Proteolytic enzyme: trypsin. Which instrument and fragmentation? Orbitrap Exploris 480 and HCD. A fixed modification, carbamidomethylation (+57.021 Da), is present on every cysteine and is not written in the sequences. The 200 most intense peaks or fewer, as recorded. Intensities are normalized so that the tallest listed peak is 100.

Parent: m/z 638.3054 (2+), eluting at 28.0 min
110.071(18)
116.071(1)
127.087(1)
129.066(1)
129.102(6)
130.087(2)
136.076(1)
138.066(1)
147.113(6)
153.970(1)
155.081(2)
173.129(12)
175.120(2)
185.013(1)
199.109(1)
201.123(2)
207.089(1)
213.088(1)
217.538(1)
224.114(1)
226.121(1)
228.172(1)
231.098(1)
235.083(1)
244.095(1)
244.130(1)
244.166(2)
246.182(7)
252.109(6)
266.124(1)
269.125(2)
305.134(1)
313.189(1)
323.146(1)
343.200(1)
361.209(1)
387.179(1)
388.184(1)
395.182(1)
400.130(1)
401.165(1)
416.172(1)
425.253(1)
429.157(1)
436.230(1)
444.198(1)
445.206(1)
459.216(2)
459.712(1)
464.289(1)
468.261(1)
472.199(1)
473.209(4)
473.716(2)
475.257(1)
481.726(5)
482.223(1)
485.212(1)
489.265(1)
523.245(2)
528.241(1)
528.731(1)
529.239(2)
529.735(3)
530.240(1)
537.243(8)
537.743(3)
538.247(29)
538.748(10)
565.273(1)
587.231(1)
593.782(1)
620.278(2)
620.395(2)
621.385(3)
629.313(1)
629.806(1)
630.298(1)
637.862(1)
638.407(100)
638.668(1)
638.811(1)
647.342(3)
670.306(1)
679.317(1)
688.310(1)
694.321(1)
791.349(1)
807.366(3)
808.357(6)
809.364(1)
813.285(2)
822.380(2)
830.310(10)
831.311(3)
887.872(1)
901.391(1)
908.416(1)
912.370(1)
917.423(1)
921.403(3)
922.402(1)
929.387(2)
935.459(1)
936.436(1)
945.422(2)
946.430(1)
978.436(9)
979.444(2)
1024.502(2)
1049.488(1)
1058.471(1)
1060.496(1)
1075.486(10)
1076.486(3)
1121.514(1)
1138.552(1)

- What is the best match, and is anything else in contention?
  1. SLPGNCGTQDVK (confident, 99%)

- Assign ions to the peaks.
  147.113 is y1 | 246.182 is y2 | 361.209 is y3 | 489.265 is y4 | 647.342 is y6 | 807.366 is y7 | 921.403 is y8 | 978.436 is y9 | 1075.486 is y10 | 538.247 is y10++ | 201.123 is b2 | 129.102 is y1-H2O | 130.087 is y1-NH3 | 228.172 is y2-H2O | 343.200 is y3-H2O | 395.182 is y7-H2O++ | 1058.471 is y10-NH3 | 529.239 is y10-H2O++ | 529.735 is y10-NH3++ | 173.129 is a2 | 127.087 is internal-PG-CO | 155.081 is internal-PG | 244.095 is internal-QD | 269.125 is internal-PGN | 429.157 is internal-PGNC | 530.240 is y10-NH3++ 13C | 538.748 is y10++ 13C | 922.402 is y8 13C | 979.444 is y9 13C | 1076.486 is y10 13C

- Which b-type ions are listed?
  b2.